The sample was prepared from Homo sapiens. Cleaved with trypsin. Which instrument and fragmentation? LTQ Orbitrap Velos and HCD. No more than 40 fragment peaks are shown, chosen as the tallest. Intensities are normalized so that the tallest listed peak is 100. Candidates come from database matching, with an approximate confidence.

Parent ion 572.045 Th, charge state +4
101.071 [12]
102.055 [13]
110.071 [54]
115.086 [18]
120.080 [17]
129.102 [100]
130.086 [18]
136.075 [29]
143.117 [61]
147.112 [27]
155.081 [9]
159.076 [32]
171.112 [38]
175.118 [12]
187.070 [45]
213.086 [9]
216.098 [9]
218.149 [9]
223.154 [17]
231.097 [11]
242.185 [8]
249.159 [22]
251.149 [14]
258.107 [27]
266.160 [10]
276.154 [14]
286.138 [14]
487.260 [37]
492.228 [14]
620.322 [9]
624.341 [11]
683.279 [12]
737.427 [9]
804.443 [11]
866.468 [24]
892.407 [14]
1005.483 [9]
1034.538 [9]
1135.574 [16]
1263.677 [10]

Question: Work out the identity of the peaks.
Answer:
mz,ion
147.112,y1
276.154,y2
492.228,y4
620.322,y5
804.443,y7
1034.538,y9
1135.574,y10
1263.677,y11
171.112,b2
286.138,b3
129.102,y1-H2O
130.086,y1-NH3
143.117,a2
258.107,ADA internal
101.071,imm. Q
102.055,imm. E
110.071,imm. H

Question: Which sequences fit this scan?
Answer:
1. VADAATEVQHKTTEALKSEEK | firm